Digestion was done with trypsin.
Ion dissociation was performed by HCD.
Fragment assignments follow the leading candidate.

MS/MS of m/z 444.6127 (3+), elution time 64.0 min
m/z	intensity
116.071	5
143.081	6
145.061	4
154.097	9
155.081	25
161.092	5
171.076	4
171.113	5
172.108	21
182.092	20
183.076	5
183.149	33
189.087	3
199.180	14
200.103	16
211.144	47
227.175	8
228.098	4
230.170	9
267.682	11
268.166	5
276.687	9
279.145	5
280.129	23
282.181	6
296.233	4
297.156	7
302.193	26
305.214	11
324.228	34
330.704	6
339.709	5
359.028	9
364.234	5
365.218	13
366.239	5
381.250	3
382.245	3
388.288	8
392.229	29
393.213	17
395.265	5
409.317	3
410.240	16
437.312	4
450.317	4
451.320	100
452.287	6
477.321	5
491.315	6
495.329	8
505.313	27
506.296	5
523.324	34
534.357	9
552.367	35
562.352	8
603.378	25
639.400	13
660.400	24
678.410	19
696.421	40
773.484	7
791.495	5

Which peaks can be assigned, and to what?
451.32 [y(1) +K[TMTpro]]; 552.37 [y(2) +T]; 276.69 [y(2)^2]; 639.40 [y(3) +S]; 696.42 [y(4) +G]; 200.10 [b(2) +QA]; 297.16 [b(3) +P]; 410.24 [b(4) +L]; 523.32 [b(5) +L]; 534.36 [y(2)-18]; 267.68 [y(2)-18^2]; 678.41 [y(4)-18]; 339.71 [y(4)-18^2]; 791.50 [y(5)-18]; 182.09 [b(2)-18]; 183.08 [b(2)-17]; 279.15 [b(3)-18]; 280.13 [b(3)-17]; 392.23 [b(4)-18]; 393.21 [b(4)-17]; 505.31 [b(5)-18]; 506.30 [b(5)-17]; 172.11 [a(2)]; 382.25 [a(4)]; 495.33 [a(5)]; 145.06 [int GS]; 161.09 [int ST-28]; 171.08 [int ST-18]; 171.11 [int IG]; 183.15 [int PL-28]; 189.09 [int ST]; 199.18 [int LL-28]; 211.14 [int PL]; 227.18 [int LL]; 282.18 [int APL]; 324.23 [int PLL]; 395.27 [int APLL]; 437.31 [int PLLI]; 305.21 [cleaved tag]

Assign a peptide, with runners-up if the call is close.
QAPLLIGSTK[TMTpro]
Certainty: 0.99

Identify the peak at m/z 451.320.
m/z 451.320 is due to y(1), that is, the last residue (K), charge 1+.